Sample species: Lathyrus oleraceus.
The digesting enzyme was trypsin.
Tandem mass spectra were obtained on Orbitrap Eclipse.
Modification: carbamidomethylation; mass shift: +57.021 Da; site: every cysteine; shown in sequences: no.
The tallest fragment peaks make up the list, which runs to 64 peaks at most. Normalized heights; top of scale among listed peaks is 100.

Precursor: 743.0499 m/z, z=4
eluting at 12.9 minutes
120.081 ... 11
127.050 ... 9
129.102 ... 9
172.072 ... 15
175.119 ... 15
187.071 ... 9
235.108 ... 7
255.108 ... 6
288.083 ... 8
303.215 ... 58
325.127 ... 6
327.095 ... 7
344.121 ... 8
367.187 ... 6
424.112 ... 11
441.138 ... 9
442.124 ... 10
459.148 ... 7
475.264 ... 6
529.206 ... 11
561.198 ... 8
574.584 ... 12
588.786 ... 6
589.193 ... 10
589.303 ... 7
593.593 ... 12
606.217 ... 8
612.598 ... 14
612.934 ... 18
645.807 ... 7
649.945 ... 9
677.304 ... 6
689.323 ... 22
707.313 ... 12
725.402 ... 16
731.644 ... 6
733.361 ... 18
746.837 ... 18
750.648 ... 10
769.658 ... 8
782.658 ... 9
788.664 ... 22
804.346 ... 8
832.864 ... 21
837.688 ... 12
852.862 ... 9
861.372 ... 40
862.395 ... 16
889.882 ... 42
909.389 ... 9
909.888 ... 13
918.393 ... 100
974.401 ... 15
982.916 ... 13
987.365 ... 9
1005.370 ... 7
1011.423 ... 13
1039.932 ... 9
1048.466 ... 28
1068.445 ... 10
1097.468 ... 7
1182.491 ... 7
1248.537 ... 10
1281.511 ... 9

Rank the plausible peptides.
{"GNGDDFGGGGGGGEGGGGDDSNKGEEGSNGDKR": 0.99}

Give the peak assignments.
imm(F) (120.08) | b2 (172.07) | y1 (175.12) | int(GE) (187.07) | int(GDD) (288.08) | y2 (303.22) | b4-NH3 (327.10) | b4 (344.12) | y7^2 (367.19) | b5-H2O (441.14) | b5-NH3 (442.12) | b5 (459.15) | y4 (475.26) | y17^3 (574.58) | y11^2 (588.79) | b6-NH3 (589.19) | y5 (589.30) | y18^3 (593.59) | b6 (606.22) | y19^3 (612.60) | y19^3 M+1 (612.93) | y12^2 (645.81) | y13^2 (689.32) | y24^3 (731.64) | y7 (733.36) | y14^2 (746.84) | y25^3 (750.65) | y26^3 (769.66) | y27^3 (788.66) | y15^2 (804.35) | y16^2 (832.86) | y28^3 (837.69) | y17-NH3^2 (852.86) | y17^2 (861.37) | y18^2 (889.88) | y19-H2O^2 (909.39) | y19-NH3^2 (909.89) | y19^2 (918.39) | y20^2 (982.92) | b13-H2O (987.37) | b13 (1005.37) | y21^2 (1011.42) | y22^2 (1039.93) | y10 (1048.47) | y23^2 (1068.45) | y27^2 (1182.49)

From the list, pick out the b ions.
b2, b4, b5, b6 and b13.

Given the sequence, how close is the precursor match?
From the calculated m/z, 743.0495, an error of +0.6 ppm follows.